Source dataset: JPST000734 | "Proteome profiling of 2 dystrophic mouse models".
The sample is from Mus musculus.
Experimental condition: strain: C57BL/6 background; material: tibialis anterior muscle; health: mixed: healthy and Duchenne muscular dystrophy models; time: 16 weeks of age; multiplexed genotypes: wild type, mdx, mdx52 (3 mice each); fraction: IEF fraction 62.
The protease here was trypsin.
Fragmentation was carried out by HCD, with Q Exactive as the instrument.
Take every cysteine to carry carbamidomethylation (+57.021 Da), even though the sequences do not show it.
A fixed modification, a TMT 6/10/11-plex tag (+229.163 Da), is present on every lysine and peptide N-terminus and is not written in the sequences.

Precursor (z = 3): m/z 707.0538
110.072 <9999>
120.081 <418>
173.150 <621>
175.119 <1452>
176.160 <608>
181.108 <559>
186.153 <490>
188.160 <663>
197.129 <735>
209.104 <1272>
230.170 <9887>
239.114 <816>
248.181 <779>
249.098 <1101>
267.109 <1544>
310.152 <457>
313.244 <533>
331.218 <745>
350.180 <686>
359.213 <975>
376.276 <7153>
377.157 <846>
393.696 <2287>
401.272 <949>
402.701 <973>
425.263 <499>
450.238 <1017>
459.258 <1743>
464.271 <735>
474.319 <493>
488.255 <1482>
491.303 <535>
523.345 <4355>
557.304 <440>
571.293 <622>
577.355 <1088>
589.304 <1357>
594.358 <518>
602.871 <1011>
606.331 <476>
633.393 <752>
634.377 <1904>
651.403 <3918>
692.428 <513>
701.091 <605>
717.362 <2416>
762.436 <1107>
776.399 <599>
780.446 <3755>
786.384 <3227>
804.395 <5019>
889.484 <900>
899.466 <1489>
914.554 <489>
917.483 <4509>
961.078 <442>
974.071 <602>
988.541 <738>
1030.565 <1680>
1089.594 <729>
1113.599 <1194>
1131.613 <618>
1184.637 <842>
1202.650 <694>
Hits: {"EETQSLLTAHEQFK": 0.99}
Protein match: Alpha-actinin-3 (Actn3, O88990) | Protein positions: 555-568 | Organism: Mus musculus
Interpreted peaks:
| m/z | ion |
|---|---|
| 376.276 | y1 |
| 523.345 | y2 |
| 651.403 | y3 |
| 780.446 | y4 |
| 459.258 | y5²⁺ |
| 988.541 | y6 |
| 1089.594 | y7 |
| 359.213 | b1 |
| 488.255 | b2 |
| 589.304 | b3 |
| 717.362 | b4 |
| 804.395 | b5 |
| 917.483 | b6 |
| 1030.565 | b7 |
| 1131.613 | b8 |
| 1202.650 | b9 |
| 633.393 | y3-H2O |
| 634.377 | y3-NH3 |
| 762.436 | y4-H2O |
| 571.293 | b3-H2O |
| 786.384 | b5-H2O |
| 899.466 | b6-H2O |
| 1113.599 | b8-H2O |
| 1184.637 | b9-H2O |
| 331.218 | a1 |
| 776.399 | a5 |
| 889.484 | a6 |
| 181.108 | internal AH-CO |
| 209.104 | internal AH |
| 239.114 | internal HE-CO |
| 249.098 | internal HE-H2O |
| 267.109 | internal HE |
| 310.152 | internal TAH |
| 110.072 | imm H |
| 120.081 | imm F |
| 230.170 | cleaved tag |